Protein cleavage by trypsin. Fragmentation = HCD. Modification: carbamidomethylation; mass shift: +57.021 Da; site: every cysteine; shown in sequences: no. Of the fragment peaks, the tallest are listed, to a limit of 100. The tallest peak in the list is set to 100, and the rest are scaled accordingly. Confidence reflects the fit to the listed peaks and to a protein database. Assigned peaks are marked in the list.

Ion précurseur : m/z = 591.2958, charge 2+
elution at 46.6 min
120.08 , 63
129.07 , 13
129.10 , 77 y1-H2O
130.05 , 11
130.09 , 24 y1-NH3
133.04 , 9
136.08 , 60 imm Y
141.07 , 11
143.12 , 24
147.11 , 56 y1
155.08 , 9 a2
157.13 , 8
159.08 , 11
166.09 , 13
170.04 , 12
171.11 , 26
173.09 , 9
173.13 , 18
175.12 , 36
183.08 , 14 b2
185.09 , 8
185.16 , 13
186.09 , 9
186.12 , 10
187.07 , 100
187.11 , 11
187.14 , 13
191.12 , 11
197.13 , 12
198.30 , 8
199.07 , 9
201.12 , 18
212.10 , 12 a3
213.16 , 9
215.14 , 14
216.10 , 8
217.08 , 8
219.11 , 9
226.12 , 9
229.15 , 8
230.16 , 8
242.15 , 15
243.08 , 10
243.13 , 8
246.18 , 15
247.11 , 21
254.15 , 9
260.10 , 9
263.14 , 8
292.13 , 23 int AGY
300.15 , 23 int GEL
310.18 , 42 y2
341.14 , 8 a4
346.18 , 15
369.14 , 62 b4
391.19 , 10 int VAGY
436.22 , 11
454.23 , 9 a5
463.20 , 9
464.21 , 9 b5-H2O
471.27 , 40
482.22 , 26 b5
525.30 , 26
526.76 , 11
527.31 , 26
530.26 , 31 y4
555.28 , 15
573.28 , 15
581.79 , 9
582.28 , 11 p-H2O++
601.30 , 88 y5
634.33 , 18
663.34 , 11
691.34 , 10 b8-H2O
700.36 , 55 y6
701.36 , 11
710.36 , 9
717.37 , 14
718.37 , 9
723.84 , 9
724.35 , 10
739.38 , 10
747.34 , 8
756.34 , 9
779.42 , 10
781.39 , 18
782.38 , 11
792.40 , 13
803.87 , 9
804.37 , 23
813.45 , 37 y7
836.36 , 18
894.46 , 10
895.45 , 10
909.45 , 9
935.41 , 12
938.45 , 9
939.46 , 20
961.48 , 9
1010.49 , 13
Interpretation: (-17.03)-QAGELVAGYYK, 99%
Formula: C55H80N12O17
Monoisotopic mass: 1180.5764 Da
Explained intensity: 38%
Bond coverage: 7 of 10
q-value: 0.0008
Measured neutral mass: 1180.577 Da